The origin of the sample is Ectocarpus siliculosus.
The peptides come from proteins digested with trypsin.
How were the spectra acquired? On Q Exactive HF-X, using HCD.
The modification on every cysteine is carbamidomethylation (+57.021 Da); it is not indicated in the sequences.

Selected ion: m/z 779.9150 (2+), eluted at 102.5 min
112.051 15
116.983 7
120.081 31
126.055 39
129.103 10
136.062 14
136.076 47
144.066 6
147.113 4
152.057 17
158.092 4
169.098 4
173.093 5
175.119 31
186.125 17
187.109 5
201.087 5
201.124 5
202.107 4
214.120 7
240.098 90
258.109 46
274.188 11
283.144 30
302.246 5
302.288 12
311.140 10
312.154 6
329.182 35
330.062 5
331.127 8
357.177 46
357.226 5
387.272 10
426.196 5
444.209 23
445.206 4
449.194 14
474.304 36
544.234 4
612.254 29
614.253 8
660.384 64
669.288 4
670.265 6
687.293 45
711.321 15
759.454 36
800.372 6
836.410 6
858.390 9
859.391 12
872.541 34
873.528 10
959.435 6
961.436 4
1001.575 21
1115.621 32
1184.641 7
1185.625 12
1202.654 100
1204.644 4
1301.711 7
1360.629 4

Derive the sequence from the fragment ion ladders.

Precursor (2+) at m/z 779.9150: neutral mass 1557.815 Da.

Start at 19.018 (water plus a proton) and follow the y series from the C-terminus:
y1 175.119: +156.101 = R
y2 274.188: +99.069 = V
y3 387.272: +113.084 = L/I
y4 474.304: +87.032 = S
y5 660.384: +186.080 = W
y6 759.454: +99.070 = V
y7 872.541: +113.087 = L/I
y8 1001.575: +129.034 = E
y9 1115.621: +114.046 = N
y10 1202.654: +87.033 = S
y11 1301.711: +99.057 = V
Last y ion to MH+: 257.11 = a gap (could be A + W, or E + Q, in either order)

The b ions, taken from the N-terminus, build up from a proton (1.007):
b1 144.066: +143.059 = T with the terminal +42.01
b2 258.109: +114.043 = N
b3 357.177: +99.068 = V
b4 444.209: +87.032 = S
b6 687.293: +243.084 = a gap (could be D + Q, or E + N, or G + W, in either order)
b7 800.372: +113.079 = L/I

Assigned peptide [Acetyl]-TNVSNELVWSLVR, theoretical mass 1557.815 Da. Caveat: nothing in these steps tells L from I.

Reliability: near certain
Interpreted peaks: {"144.066": "b1", "158.092": "y1-NH3", "169.098": "int(VS-H2O)", "175.119": "y1", "186.125": "int(NV-CO)", "187.109": "int(VS)", "201.124": "int(SL)", "214.120": "int(NV)", "240.098": "b2-H2O", "258.109": "b2", "274.188": "y2", "329.182": "a3", "331.127": "int(SNE)", "357.177": "b3", "387.272": "y3", "426.196": "b4-H2O", "444.209": "b4", "474.304": "y4", "660.384": "y5", "669.288": "b6-H2O", "670.265": "b6-NH3", "687.293": "b6", "759.454": "y6", "800.372": "b7", "872.541": "y7", "1001.575": "y8", "1115.621": "y9", "1184.641": "y10-H2O", "1185.625": "y10-NH3", "1202.654": "y10", "1301.711": "y11"}